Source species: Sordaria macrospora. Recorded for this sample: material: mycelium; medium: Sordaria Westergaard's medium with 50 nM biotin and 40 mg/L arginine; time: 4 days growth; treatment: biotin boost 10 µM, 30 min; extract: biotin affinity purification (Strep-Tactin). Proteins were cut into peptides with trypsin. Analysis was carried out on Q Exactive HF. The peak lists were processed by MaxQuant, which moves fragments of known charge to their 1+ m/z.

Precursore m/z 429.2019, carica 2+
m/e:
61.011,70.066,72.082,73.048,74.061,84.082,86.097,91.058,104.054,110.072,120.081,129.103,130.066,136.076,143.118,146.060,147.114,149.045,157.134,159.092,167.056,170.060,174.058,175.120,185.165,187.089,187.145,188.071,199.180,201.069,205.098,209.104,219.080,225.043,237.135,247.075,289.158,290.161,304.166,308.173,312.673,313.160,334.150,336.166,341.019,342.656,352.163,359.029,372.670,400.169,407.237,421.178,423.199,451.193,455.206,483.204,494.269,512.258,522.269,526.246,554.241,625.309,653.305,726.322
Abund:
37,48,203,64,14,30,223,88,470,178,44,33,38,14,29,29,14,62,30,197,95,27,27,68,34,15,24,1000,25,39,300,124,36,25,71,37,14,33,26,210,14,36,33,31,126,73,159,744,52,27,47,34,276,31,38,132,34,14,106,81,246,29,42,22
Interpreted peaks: y1 = 205.098, y2 = 304.166, y4 = 512.258, b2 = 247.075, b4 = 483.204, b5 = 554.241, b6 = 653.305, y1-H2O = 187.089, a2 = 219.080, a4 = 455.206, a5 = 526.246, int. VHA = 308.173, int. DVH = 352.163, int. DVHA = 423.199, immonium V = 72.082, immonium M = 104.054, immonium H = 110.072, immonium W = 159.092
Sequence: MDVHAVW - 95%
Share of listed intensity explained: 41%
Bonds covered: 5 of 6
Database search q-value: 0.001
Species: Sordaria macrospora
Specificity: one end was not made by the enzyme